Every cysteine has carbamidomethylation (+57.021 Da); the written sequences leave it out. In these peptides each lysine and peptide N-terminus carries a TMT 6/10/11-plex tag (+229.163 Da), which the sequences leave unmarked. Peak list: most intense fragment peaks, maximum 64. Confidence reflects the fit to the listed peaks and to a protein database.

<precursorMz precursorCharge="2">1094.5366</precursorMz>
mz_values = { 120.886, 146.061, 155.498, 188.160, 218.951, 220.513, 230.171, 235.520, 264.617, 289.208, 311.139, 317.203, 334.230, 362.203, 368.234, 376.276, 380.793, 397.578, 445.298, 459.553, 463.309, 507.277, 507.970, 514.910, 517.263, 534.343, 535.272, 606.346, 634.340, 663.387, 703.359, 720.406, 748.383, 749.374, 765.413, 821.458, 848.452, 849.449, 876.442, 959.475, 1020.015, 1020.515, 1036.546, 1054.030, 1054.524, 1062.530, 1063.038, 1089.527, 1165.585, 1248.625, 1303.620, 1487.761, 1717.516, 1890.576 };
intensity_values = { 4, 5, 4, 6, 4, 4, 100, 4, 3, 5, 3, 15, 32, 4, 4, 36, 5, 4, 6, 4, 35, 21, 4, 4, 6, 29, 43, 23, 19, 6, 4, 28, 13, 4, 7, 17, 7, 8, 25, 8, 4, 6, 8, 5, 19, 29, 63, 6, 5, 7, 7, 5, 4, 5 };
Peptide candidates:
1. SW(diox)VNQM(ox)ESQTGEASK (probable, 90%)
PTMs: dioxidation on W2 and oxidation on M6
Chemical formula: C85[13C]8H148N22[15N]2O34S
Theoretical neutral mass: 2187.0520 Da
Mass error: +3.1 ppm
Backbone bonds with an ion: 13 of 14
Species: Mus musculus
Observed mass: 2187.059 Da
Residues the ladder does not order: S8-Q9
Peak annotations:
230.17  cleaved tag
289.21  a_1+
317.20  b_1+
376.28  y_1+
445.30  y_2-H2O+
463.31  y_2+
507.28  a_2+
517.26  b_2-H2O+
534.34  y_3+
535.27  b_2+
606.35  a_3+
634.34  b_3+
663.39  y_4+
720.41  y_5+
748.38  b_4+
821.46  y_6+
848.45  a_5+
876.44  b_5+
959.48  b_6-CH4SO+
1036.55  y_8+
1062.53  parent-CH4SO++
1063.04  parent-CH4SO++ 13C
1165.59  y_9+
1248.63  y_10-CH4SO+
1303.62  b_9-CH4SO+

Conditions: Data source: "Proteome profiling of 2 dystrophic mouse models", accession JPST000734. Biological source: Mus musculus. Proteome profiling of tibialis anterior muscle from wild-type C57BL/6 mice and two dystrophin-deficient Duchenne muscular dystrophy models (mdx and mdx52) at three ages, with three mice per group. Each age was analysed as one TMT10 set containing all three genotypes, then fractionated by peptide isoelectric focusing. Conditions of this sample: strain: C57BL/6 background; material: tibialis anterior muscle; health: mixed: healthy and Duchenne muscular dystrophy models; time: 80 weeks of age; multiplexed genotypes: wild type, mdx, mdx52 (3 mice each); fraction: IEF fraction 53. Digestion protease: trypsin. Instrument: Q Exactive; fragmentation: HCD.